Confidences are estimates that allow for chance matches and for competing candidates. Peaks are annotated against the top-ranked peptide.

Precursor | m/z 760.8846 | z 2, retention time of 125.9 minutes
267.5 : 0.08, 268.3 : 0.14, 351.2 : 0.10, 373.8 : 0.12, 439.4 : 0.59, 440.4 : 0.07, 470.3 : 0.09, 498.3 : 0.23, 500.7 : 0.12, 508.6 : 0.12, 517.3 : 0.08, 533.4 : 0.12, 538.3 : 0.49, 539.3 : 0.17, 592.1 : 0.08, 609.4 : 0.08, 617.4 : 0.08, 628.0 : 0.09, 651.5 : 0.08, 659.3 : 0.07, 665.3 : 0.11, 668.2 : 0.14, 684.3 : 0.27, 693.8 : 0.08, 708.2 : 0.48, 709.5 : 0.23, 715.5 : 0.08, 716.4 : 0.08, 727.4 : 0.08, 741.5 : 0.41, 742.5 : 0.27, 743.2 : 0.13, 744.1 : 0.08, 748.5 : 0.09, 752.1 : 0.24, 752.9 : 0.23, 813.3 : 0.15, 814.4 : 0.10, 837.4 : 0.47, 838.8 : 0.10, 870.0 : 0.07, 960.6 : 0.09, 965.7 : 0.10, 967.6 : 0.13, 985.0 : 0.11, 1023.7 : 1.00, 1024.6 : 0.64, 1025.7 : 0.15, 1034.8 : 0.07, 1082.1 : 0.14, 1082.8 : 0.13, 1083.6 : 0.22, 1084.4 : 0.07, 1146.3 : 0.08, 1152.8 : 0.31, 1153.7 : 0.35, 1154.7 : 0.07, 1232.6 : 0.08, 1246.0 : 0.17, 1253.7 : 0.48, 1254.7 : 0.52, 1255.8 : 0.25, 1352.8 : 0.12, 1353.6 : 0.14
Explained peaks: 439.4 = y3 +YTR, 538.3 = y4 +V, 651.5 = y5 +L, 708.2 = y6 +G, 837.4 = y7 +E, 1023.7 = y9 +GE, 1152.8 = y10 +E, 1253.7 = y11 +T, 1352.8 = y12 +V, 268.3 = b3 +PAV, 498.3 = b5 +TE, 684.3 = b7 +GE, 813.3 = b8 +E, 1082.8 = b11 +GLV, 351.2 = b4-H2O, 965.7 = b10-H2O, 470.3 = a5, 752.1 = prec-H2O++, 440.4 = y3 isotope, 539.3 = y4 isotope, 814.4 = b8 isotope, 1024.6 = y9 isotope
Call: PAVTEGEEGLVYTR
Estimated confidence: 0.99
Other contenders: none
Modifications: none
Molecular formula: C66H105N17O24
Theoretical neutral mass: 1519.7518 Da
Explained intensity: 52%
Bonds covered: 9 of 13
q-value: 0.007
Protein match: Uncharacterized protein (A0A516EZ42)
Protein positions: 656-669
Order not fixed by the main ion series: P1-A2, G6-E7, Y12-R14

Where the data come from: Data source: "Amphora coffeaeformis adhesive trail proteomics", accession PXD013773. The sample material stems from Amphora coffeiformis. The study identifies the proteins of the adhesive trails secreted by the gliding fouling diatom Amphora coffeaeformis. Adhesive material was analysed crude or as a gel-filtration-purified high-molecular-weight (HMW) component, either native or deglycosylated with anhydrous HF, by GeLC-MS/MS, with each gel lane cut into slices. Adhesive isolated, solubilized with hydroxylamine, Superdex gel filtration for HMW component, optional anhydrous HF deglycosylation; SDS-PAGE, lanes cut into 4-10 slices, in-gel trypsin digestion; nanoLC-MS/MS on LTQ Orbitrap (180 min) or Impact HD QTOF (60 min). Sample conditions: material: adhesive trail material. For digestion, trypsin was used. MS2 resolution: low (0.5 m/z tolerance).